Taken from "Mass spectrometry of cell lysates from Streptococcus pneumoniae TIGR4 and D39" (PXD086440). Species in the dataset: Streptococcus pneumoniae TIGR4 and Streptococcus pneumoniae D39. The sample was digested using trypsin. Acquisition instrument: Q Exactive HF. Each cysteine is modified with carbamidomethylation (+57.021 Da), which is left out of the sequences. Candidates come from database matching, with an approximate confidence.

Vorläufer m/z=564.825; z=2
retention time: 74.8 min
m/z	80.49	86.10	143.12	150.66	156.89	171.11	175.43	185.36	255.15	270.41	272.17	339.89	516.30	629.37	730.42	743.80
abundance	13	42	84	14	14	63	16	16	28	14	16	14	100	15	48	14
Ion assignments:
| m/z | ion |
|---|---|
| 272.17 | y2 +PR |
| 516.30 | y4 +PF |
| 629.37 | y5 +L |
| 730.42 | y6 +T |
| 171.11 | b2 +GI |
| 255.15 | y2-NH3 |
| 143.12 | a2 |
| 86.10 | imm(L/I) |
Top candidate: GIEVTLPFPR, confident, 99%
Modified residues: none; Backbone bonds with an ion: 5 of 9; Protein: Aspartate--tRNA ligase (aspS, Q97ND6); Species: Streptococcus pneumoniae